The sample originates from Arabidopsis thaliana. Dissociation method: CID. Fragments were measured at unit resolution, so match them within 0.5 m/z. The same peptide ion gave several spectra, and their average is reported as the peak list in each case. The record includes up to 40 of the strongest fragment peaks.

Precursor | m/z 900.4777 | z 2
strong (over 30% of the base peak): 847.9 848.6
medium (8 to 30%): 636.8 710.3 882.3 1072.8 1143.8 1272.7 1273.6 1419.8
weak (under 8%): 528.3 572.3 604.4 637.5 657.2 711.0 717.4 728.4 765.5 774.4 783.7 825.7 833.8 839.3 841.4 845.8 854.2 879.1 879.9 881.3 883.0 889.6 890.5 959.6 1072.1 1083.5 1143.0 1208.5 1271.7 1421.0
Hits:
1) (itraq8)-GEILQNLAEFQFS 99%
Matched intensity: 32% | Bonds covered: 7 of 12 | Residues the ladder does not order: G1-I3, Q5-N6, Q11-S13
Fragment matches:
  528.3 y4
  604.4 b3
  657.2 y5
  710.3 y6-H2O
  717.4 b4
  728.4 y6
  841.4 y7
  959.6 b6
  1072.8 b7
  1083.5 y9
  1143.8 b8
  1272.7 b9
  1273.6 b9+i
  1419.8 b10
  1421.0 b10+i